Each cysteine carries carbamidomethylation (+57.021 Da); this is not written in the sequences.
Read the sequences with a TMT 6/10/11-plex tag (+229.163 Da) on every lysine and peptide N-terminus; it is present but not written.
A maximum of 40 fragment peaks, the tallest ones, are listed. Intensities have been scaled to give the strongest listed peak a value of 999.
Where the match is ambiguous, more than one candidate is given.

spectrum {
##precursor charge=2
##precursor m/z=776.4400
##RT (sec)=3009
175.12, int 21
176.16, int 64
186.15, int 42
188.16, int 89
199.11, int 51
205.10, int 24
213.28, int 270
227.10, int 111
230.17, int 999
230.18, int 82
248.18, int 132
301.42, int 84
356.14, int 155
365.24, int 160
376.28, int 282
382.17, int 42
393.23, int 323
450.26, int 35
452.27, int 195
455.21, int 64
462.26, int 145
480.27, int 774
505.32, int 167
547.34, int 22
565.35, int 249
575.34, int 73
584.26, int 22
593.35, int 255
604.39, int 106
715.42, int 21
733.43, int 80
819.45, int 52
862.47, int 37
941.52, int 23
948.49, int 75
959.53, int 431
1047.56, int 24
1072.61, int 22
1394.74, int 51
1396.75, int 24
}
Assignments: whole tag (230.17); b_2 (480.27); y_6 (959.53); b_1 (393.23); y_1 (376.28); b_3 (593.35); a_3 (565.35); a_2 (452.27); y_2 (505.32); a_1 (365.24); int. PEE (356.14); b_2-H2O (462.26); int. PE (227.10); y_3 (604.39); y_4 (733.43); b_6 (948.49); b_3-H2O (575.34); int. PEEV (455.21); b_5 (819.45); int. PE-CO (199.11); y_5 (862.47); b_7 (1047.56); y_6-H2O (941.52); int. PEEVE (584.26); y_7 (1072.61); y_4-H2O (715.42)
First choice: YSIPEEVEK
Assignment confidence: secure
Theoretical neutral mass: 1550.8598 Da
Intensity explained: 83%
Organism: Mus musculus
Precursor neutral mass: 1550.865 Da
Stretches of unproven order: none

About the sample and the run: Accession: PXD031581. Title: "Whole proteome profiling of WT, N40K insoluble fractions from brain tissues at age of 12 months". Organism of origin: Mus musculus. The digest was prepared with trypsin. Precursors were fragmented using HCD; instrument: Q Exactive HF.